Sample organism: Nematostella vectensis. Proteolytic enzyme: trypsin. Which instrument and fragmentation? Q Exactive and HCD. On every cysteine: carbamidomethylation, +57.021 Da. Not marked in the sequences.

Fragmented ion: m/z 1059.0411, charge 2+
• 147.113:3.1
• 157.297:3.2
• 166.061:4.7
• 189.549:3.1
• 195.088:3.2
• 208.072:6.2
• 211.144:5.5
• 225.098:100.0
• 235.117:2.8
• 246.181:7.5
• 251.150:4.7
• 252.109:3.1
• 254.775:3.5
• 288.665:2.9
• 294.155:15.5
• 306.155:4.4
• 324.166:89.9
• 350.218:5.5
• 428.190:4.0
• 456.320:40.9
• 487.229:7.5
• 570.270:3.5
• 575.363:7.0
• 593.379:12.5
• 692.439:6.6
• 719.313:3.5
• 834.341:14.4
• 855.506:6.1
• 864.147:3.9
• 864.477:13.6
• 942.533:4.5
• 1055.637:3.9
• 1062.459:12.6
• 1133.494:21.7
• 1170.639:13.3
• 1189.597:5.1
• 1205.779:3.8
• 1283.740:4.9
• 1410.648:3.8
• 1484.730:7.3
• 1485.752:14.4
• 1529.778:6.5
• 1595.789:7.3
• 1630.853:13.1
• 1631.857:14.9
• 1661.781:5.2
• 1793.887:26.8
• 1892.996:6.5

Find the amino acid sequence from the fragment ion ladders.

Precursor neutral mass is 2116.068 Da (m/z 1059.0411, charge state 2+).

y ladder (C-terminus first), start = water + proton (19.018):
y1 147.113: +128.095 = K
y2 246.181: +99.068 = V
y4 456.320: +210.139 = perhaps L/I + P (order unknown)
y5 593.379: +137.059 = H
y6 692.439: +99.060 = V
y7 855.506: +163.067 = Y
y8 942.533: +87.027 = S
y10 1170.639: +228.106 = perhaps D + L/I, or E + V, or M + P (order unknown)
y11 1283.740: +113.101 = L/I
y ion 1630.853: +347.113 = a gap (residues unknown)
y ion 1892.996: +262.143 = perhaps V + Y (order unknown)
Difference between MH+ and the last y ion: 224.08 = perhaps H + S (order unknown)

b ions, from the N-terminus, starting at a proton (1.007):
b2 225.098: +224.091 = perhaps H + S (order unknown)
b3 324.166: +99.068 = V
b4 487.229: +163.063 = Y
b6 719.313: +232.084 = perhaps M + T (order unknown)
b7 834.341: +115.028 = D
b9 1062.459: +228.118 = perhaps D + L/I, or E + V (order unknown)
b ion 1661.781: +599.322 = a gap (residues unknown)

The complement of y 1170.639 lies 115.02 from b 1062.459: D
The complement of y 942.533 lies 113.09 from b 1062.459: L/I

Putting the steps together: [gap 224.091]VY[gap 232.084]DLDLSYVH[gap 210.139]VK. This is not a full sequence. Each L may be isoleucine.

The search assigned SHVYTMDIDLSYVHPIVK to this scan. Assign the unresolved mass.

224.091 = SH (calculated 224.091)
232.084 = TM (calculated 232.088)
210.139 = PI (calculated 210.137)
The peptide's calculated mass is 2116.066 Da.

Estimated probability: 0.99
Peak annotations:
- 147.113: y_1+
- 211.144: internal PI
- 225.098: b_2+
- 235.117: internal HP
- 246.181: y_2+
- 306.155: b_3-H2O+
- 324.166: b_3+
- 456.320: y_4+
- 487.229: b_4+
- 570.270: b_5-H2O+
- 593.379: y_5+
- 692.439: y_6+
- 719.313: b_6+
- 834.341: b_7+
- 855.506: y_7+
- 942.533: y_8+
- 1055.637: y_9+
- 1062.459: b_9+
- 1170.639: y_10+
- 1283.740: y_11+
- 1529.778: y_13+
- 1630.853: y_14+
- 1631.857: y_14+ 13C
- 1661.781: b_14+
- 1793.887: y_15+
- 1892.996: y_16+